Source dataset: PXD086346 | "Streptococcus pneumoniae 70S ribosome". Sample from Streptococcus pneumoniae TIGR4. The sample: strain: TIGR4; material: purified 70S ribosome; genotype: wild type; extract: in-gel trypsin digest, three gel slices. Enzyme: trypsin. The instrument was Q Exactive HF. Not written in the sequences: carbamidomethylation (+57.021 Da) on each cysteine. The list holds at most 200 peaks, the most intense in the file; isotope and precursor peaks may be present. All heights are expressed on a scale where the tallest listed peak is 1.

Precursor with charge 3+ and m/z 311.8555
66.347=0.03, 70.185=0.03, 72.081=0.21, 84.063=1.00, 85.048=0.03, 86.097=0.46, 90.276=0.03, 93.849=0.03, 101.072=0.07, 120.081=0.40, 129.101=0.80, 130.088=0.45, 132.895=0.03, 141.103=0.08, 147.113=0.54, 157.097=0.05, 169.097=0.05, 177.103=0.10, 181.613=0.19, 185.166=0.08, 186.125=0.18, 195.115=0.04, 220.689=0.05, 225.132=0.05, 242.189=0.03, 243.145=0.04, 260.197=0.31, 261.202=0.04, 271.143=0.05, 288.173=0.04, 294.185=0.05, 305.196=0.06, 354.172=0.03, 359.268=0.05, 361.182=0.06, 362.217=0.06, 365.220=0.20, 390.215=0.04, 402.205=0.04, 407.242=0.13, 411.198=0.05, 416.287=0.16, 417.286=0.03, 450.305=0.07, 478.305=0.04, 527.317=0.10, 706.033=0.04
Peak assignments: 72.081: immonium V | 86.097: immonium L/I | 101.072: immonium Q | 120.081: immonium F | 130.088: y1-NH3 | 147.113: y1 | 157.097: int. GV | 169.097: b2-NH3 | 186.125: b2 | 225.132: b3-H2O | 242.189: y2-H2O | 243.145: b3 | 260.197: y2 | 261.202: y2 isotope | 359.268: y3 | 362.217: a4 | 390.215: b4 | 416.287: y4 | 527.317: y5-NH3
Best match: GKGFQGVIK
ID confidence: almost certain
Modifications: none
Molecular formula: C43H72N12O11
Precursor error: +0.3 ppm
Backbone bonds with an ion: 7 of 8
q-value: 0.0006
From protein: Large ribosomal subunit protein uL3 (rplC, Q97SV5)
Taxon: Streptococcus pneumoniae